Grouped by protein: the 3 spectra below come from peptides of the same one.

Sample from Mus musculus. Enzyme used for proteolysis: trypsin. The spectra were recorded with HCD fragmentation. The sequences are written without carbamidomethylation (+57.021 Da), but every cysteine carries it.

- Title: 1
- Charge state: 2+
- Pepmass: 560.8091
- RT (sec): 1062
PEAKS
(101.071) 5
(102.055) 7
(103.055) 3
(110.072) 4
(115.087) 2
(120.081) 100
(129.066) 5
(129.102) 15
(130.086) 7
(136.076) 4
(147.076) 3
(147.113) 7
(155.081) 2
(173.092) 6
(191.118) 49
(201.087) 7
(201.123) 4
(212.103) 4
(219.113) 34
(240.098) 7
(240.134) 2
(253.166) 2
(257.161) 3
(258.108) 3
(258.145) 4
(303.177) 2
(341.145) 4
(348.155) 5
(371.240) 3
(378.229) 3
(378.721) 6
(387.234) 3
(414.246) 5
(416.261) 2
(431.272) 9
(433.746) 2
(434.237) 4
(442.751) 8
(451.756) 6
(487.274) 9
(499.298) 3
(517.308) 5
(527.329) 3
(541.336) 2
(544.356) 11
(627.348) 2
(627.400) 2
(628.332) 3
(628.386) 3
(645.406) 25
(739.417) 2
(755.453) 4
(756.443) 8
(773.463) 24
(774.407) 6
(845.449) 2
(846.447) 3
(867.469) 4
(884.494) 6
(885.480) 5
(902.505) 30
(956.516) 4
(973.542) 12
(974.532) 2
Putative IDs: {"FAEQTLRQK": 0.99}
Annotated peaks: 101.071 Imm-Q | 102.055 Imm-E | 120.081 Imm-F | 129.102 y1-H2O | 130.086 y1-NH3 | 147.113 y1 | 173.092 internal AE-CO | 191.118 a2 | 201.087 internal AE | 219.113 b2 | 240.098 internal EQ-H2O | 257.161 y2-H2O | 258.108 internal EQ | 258.145 y2-NH3 | 348.155 b3 | 371.240 internal TLR | 378.229 y6-H2O²⁺ | 378.721 y6-NH3²⁺ | 387.234 y6²⁺ | 414.246 y3-NH3 | 431.272 y3 | 442.751 y7-H2O²⁺ | 451.756 y7²⁺ | 487.274 y8²⁺ | 499.298 internal QTLR | 527.329 y4-NH3 | 544.356 y4 | 645.406 y5 | 755.453 y6-H2O | 756.443 y6-NH3 | 773.463 y6 | 846.447 b7 | 884.494 y7-H2O | 885.480 y7-NH3 | 902.505 y7 | 956.516 y8-NH3 | 973.542 y8

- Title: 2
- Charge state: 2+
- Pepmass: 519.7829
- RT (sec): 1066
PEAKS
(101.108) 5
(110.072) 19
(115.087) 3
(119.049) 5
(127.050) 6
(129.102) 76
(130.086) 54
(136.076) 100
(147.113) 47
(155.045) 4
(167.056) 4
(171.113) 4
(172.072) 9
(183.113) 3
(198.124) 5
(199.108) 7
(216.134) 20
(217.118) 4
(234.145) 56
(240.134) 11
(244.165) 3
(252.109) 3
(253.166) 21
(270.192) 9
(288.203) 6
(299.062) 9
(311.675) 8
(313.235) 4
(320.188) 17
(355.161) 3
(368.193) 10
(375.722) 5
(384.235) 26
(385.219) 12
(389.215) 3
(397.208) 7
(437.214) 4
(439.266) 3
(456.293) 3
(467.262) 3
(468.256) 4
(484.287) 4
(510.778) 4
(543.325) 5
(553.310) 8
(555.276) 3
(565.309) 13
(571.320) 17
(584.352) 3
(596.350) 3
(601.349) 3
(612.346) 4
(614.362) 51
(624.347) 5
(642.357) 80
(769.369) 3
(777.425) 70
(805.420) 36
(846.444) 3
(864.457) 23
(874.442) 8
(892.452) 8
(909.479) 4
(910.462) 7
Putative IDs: {"LRDVSAYSK": 0.99}
Annotated peaks: 101.108 Imm-K | 129.102 y1-H2O | 130.086 y1-NH3 | 136.076 Imm-Y | 147.113 y1 | 216.134 y2-H2O | 217.118 y2-NH3 | 234.145 y2 | 253.166 b2-NH3 | 270.192 b2 | 368.193 b3-NH3 | 385.219 b3 | 397.208 y3 | 456.293 a4 | 467.262 b4-NH3 | 484.287 b4 | 510.778 precursor-H2O²⁺ | 543.325 a5 | 553.310 b5-H2O | 555.276 y5 | 571.320 b5 | 614.362 a6 | 624.347 b6-H2O | 642.357 b6 | 769.369 y7 | 777.425 a7 | 805.420 b7 | 864.457 a8 | 874.442 b8-H2O | 892.452 b8

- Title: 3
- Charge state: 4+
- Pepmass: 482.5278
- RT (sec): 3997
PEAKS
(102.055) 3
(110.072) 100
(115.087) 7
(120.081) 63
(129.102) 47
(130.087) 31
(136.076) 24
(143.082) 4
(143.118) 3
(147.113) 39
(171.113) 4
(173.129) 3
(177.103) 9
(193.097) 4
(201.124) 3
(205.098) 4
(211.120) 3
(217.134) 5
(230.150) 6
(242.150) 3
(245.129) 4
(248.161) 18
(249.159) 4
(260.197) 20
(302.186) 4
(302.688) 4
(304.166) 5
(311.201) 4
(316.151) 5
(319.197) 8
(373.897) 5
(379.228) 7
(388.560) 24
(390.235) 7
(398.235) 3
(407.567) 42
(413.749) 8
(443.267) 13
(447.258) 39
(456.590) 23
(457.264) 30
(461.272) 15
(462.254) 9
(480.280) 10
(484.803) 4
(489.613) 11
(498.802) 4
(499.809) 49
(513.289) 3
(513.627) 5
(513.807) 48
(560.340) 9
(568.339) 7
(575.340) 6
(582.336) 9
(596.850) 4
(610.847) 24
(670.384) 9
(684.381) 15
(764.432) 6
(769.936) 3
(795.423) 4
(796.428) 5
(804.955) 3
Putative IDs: {"ARLRSLESLHGFVAAATK": 0.99}
Annotated peaks: 102.055 Imm-E | 110.072 Imm-H | 115.087 internal AA-CO | 120.081 Imm-F | 129.102 y1-H2O | 130.087 y1-NH3 | 143.082 internal AA | 143.118 internal VA-CO | 147.113 y1 | 171.113 internal VA | 173.129 internal SL-CO | 177.103 internal GF-CO | 201.124 internal SL | 205.098 internal GF | 211.120 b2-NH3 | 230.150 y2-H2O | 242.150 internal VAA | 248.161 y2 | 304.166 internal GFV | 319.197 y3 | 388.560 b10³⁺ | 390.235 y4 | 407.567 b11³⁺ | 413.749 b7²⁺ | 456.590 b12³⁺ | 457.264 b8²⁺ | 461.272 y5 | 489.613 b13³⁺ | 513.289 b14³⁺ | 513.627 b14³⁺ 13C | 513.807 b9²⁺ | 560.340 y6 | 582.336 b10²⁺ | 610.847 b11²⁺ | 684.381 b12²⁺ | 764.432 y8 | 804.955 b15²⁺

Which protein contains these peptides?
Plectin (Plec, Q9QXS1).